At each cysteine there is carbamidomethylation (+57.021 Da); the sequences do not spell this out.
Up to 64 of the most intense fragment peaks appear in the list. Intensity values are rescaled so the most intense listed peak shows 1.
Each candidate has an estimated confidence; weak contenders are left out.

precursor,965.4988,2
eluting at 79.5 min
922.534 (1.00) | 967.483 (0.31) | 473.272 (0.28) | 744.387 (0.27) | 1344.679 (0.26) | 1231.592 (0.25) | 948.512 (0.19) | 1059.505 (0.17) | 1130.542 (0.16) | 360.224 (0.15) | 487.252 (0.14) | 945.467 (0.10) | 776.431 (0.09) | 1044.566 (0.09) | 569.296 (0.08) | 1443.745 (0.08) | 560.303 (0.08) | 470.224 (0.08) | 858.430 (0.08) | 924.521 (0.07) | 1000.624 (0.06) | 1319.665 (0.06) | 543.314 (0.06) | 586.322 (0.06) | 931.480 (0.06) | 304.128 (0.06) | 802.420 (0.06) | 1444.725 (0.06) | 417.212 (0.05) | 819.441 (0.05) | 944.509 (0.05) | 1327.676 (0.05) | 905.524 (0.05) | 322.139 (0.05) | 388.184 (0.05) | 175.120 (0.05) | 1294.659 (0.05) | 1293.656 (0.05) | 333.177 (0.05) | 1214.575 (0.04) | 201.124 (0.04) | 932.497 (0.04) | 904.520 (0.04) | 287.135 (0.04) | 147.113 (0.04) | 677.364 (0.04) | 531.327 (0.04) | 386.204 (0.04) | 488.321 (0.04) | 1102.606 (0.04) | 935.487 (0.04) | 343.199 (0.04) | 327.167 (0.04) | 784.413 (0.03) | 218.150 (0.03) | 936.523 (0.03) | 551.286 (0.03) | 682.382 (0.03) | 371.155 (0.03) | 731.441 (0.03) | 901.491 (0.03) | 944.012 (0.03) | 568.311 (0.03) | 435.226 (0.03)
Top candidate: [+43.0058]-VTDKVLTANSNPSSPSAAK (fairly confident, 95%)
Modifications: carbamylation on the N-terminus | Elemental formula: C80H136N24O31 | Calculated monoisotopic mass: 1928.9803 Da | Species: Homo sapiens | Order taken from the database: V1-K4, P12-S13, P15-A17
Peak identities:
147.113: y1 +K
218.150: y2 +A
473.272: y5 +PSA
560.303: y6 +S
744.387: y8 +PS
858.430: y9 +N
945.467: y10 +S
1059.505: y11 +N
1130.542: y12 +A
1231.592: y13 +T
1344.679: y14 +L
1443.745: y15 +V
487.252: b4
586.322: b5 +V
201.124: y2-NH3
1214.575: y13-NH3
470.224: b4-NH3
568.311: b5-H2O
569.296: b5-NH3
682.382: b6-NH3
287.135: int. TAN
327.167: int. PSAA
343.199: int. DKV

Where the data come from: Species sampled: Homo sapiens. Sample details: strain: LoVo. Protein digestion was performed with trypsin. Fragmentation method: HCD.